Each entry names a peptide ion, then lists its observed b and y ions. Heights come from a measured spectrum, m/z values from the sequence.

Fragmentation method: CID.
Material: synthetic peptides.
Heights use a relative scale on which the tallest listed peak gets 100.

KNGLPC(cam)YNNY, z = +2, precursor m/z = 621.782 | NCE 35
182.08 1 y1
243.15 3 b2
296.12 5 y2
300.17 1 b3
335.67 1 b6 2+
410.17 5 y3
413.25 52 b4
417.20 1 b7 2+
474.22 1 b8 2+
510.30 3 b5
531.25 17 b9 2+
573.23 4 y4
670.33 5 b6
733.26 2 y5
830.31 100 y6
833.40 10 b7
943.40 1 y7
947.44 9 b8
1000.42 3 y8
1061.48 2 b9
1114.46 1 y9

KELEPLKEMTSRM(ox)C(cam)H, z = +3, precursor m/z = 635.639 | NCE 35
186.12 1 b3 2+
258.14 7 b2
299.17 8 b5 2+
310.13 1 y4 2+
316.11 3 y2
371.23 4 b3
404.17 3 y6 2+
469.69 5 y7 2+
484.28 5 b8 2+
500.27 20 b4
534.21 12 y8 2+
549.80 4 b9 2+
597.32 13 b5
598.25 10 y9 2+
600.32 35 b10 2+
619.24 36 y4
703.32 59 y11 2+
706.28 2 y5
710.41 5 b6
767.84 21 y12 2+
795.40 7 b13 2+
824.39 73 y13 2+
838.50 10 b7
875.42 33 b14 2+
888.91 100 y14 2+
938.36 6 y7
967.55 2 b8
1067.41 3 y8
1098.59 26 b9
1195.50 1 y9
1405.64 1 y11

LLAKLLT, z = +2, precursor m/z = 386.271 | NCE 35
120.07 3 y1
227.18 34 b2
233.15 1 y2
270.20 1 b5 2+
273.19 1 y5 2+
298.21 1 b3
326.74 2 b6 2+
329.73 1 y6 2+
346.23 1 y3
426.31 1 b4
474.33 3 y4
539.39 1 b5
545.37 100 y5
652.48 13 b6
658.45 6 y6

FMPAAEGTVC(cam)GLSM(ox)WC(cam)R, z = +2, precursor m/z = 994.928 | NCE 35
279.12 1 b2
335.15 1 y2
376.17 1 b3
447.21 1 b4
518.24 2 b5
521.23 4 y3
543.22 1 y8 2+
592.75 1 y9 2+
643.28 1 y10 2+
647.29 3 b6
668.26 4 y4
671.79 1 y11 2+
704.31 2 b7
736.31 1 y12 2+
755.30 15 y5
771.83 2 y13 2+
805.35 2 b8
807.35 1 y14 2+
855.87 100 y15 2+
868.38 2 y6
904.42 5 b9
921.39 1 y16 2+
925.40 9 y7
1064.45 4 b10
1085.43 20 y8
1121.48 1 b11
1184.50 5 y9
1234.56 7 b12
1285.55 3 y10
1321.59 2 b13
1342.57 10 y11
1468.63 2 b14
1471.61 4 y12
1542.65 3 y13
1613.69 1 y14
1654.71 1 b15
1710.74 1 y15
1814.74 1 b16

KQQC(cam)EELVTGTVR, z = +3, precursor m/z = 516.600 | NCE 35
175.12 2 y1
188.12 1 y3 2+
193.11 1 b3 2+
257.16 1 b2
267.16 6 y5 2+
273.13 1 b4 2+
274.19 3 y2
316.69 8 y6 2+
337.65 1 b5 2+
373.23 2 y7 2+
375.24 8 y3
385.22 2 b3
402.17 6 b6 2+
432.26 65 y4
437.75 1 y8 2+
458.71 33 b7 2+
502.27 1 y9 2+
508.25 100 b8 2+
533.30 72 y5
545.25 2 b4
558.77 88 b9 2+
587.28 8 b10 2+
632.37 17 y6
637.81 6 b11 2+
646.32 1 y11 2+
674.29 2 b5
687.34 1 b12 2+
710.35 1 y12 2+
745.46 3 y7
803.34 10 b6
874.50 1 y8
916.42 16 b7
1003.54 1 y9
1015.49 5 b8

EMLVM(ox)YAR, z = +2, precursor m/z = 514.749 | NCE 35
175.12 9 y1
246.16 14 y2
261.09 5 b2
278.63 1 y4 2+
328.17 17 y5 2+
374.17 5 b3
384.71 27 y6 2+
409.22 49 y3
450.23 1 y7 2+
556.25 100 y4
620.28 2 b5
655.32 30 y5
768.41 17 y6
783.34 1 b6
854.38 2 b7
899.45 1 y7

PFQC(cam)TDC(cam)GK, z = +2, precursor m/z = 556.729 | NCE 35
204.13 4 y2
240.10 1 y4 2+
245.13 34 b2
364.16 65 y3
370.64 1 y6 2+
373.19 30 b3
434.67 7 y7 2+
479.19 14 y4
508.20 18 y8 2+
533.22 12 b4
580.24 21 y5
634.27 4 b5
740.27 80 y6
749.29 52 b6
868.33 100 y7
909.32 3 b7
966.34 3 b8
1015.40 26 y8

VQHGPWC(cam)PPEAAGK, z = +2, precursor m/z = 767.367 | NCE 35
228.13 1 b2
275.17 2 y3
335.18 1 y7 2+
346.21 3 y4
365.19 14 b3
415.20 1 y8 2+
422.21 5 b4
433.19 1 b7 2+
475.25 1 y5
508.24 1 y9 2+
519.27 1 b5
530.25 1 b9 2+
556.76 1 y10 2+
572.30 3 y6
585.27 5 y11 2+
630.28 2 b11 2+
653.80 100 y12 2+
665.80 6 b12 2+
669.36 27 y7
694.31 7 b13 2+
705.35 7 b6
717.83 9 y13 2+
829.39 9 y8
865.38 18 b7
962.43 2 b8
1015.47 1 y9
1059.48 1 b9
1112.52 21 y10
1169.54 28 y11
1188.53 4 b10
1259.56 3 b11
1306.60 4 y12
1330.60 5 b12
1387.62 2 b13

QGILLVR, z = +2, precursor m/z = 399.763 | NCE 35
175.12 20 y1
186.09 2 b2
250.68 2 y4 2+
274.19 100 y2
299.17 18 b3
307.22 5 y5 2+
335.73 1 y6 2+
387.27 69 y3
412.26 2 b4
500.36 36 y4
525.34 2 b5
613.44 7 y5
624.41 2 b6
670.46 2 y6

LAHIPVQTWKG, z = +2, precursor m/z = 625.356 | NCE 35
185.13 1 b2
204.13 2 y2
310.16 1 y5 2+
316.20 1 b6 2+
322.19 34 b3
380.23 1 b7 2+
390.21 3 y3
408.22 3 y7 2+
435.27 34 b4
491.26 3 y4
523.79 4 b9 2+
532.32 3 b5
533.30 50 y9 2+
568.81 12 y10 2+
587.84 6 b10 2+
619.32 1 y5
631.39 1 b6
718.39 1 y6
759.45 3 b7
815.44 100 y7
860.50 6 b8
928.53 16 y8
1046.58 10 b9
1065.58 1 y9
1136.62 1 y10

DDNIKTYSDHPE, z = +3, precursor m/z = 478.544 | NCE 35
148.06 4 y1
231.06 16 b2
245.11 11 y2
249.10 2 y4 2+
292.62 7 y5 2+
293.65 3 b5 2+
344.17 3 b6 2+
345.10 10 b3
374.15 11 y6 2+
382.17 5 y3
424.67 14 y7 2+
458.19 27 b4
469.22 91 b8 2+
488.72 20 y8 2+
497.20 7 y4
526.73 2 b9 2+
545.26 25 y9 2+
584.23 42 y5
586.28 12 b5
595.26 9 b10 2+
602.29 100 y10 2+
643.79 18 b11 2+
659.80 4 y11 2+
687.33 11 b6
747.29 8 y6
848.34 4 y7
850.39 10 b7
937.43 1 b8
976.44 1 y8
1052.45 1 b9